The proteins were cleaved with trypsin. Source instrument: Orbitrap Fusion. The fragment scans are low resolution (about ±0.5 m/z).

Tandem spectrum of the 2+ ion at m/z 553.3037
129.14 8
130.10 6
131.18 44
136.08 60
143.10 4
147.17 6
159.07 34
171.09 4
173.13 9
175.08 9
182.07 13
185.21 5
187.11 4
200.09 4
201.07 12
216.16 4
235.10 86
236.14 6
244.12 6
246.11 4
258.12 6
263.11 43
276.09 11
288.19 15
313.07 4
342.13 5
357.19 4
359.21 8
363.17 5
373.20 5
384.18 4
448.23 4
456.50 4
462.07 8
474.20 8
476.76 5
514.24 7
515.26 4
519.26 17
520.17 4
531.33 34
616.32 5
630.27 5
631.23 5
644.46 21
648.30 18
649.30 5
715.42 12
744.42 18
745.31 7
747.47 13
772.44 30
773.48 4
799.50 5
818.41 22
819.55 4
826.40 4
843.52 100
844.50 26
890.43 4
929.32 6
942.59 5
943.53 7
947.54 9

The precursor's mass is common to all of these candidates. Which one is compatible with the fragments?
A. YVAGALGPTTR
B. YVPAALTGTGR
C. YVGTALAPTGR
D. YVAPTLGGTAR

Result: A, YVAGALGPTTR. b and y ions matched to peaks: 11 for A, 6 for B, 5 for C and 6 for D.

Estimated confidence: 99%
Fragment matches: 175.08 = y1, 235.10 = a2, 263.11 = b2, 276.09 = y2, 359.21 = y3-H2O, 363.17 = a4, 373.20 = b4-H2O, 474.20 = y4, 514.24 = y5-NH3, 531.33 = y5, 644.46 = y6, 715.42 = y7, 772.44 = y8, 773.48 = y8 13C, 826.40 = y9-NH3, 843.52 = y9, 844.50 = y9 13C, 942.59 = y10